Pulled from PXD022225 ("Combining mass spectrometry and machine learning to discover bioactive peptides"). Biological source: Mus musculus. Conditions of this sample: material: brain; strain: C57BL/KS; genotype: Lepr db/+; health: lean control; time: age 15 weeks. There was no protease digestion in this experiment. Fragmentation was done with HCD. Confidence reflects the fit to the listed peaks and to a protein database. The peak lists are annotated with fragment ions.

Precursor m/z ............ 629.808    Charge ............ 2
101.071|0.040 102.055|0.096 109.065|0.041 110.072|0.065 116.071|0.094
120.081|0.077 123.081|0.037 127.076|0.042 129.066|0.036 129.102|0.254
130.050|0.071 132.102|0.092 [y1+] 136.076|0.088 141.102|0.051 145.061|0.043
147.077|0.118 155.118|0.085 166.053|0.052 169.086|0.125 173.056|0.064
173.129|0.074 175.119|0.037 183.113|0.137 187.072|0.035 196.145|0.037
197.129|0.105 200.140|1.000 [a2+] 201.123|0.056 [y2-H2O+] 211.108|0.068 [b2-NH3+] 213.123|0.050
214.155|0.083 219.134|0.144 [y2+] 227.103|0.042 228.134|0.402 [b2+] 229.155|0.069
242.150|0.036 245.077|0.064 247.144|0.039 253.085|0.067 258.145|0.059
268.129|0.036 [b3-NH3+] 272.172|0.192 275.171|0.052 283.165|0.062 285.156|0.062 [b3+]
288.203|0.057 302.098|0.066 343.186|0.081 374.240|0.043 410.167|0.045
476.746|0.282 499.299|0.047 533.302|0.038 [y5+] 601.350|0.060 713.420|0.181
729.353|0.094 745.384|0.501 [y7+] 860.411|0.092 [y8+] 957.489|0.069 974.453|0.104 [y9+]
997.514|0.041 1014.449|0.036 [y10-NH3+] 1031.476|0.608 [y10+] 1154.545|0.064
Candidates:
- NLGNDPDRGTSI (0.99)
Elemental formula: C50H83N17O21 | Share of listed intensity explained: 46% | Bonds covered: 7 of 11 | From protein: Glutamate receptor ionotropic, delta-2 (Grid2, Q61625) | Location: 996-1007 | Measured neutral mass: 1257.601 Da | Residues whose order the peaks leave open: N1-L2, P6-D7, R8-T10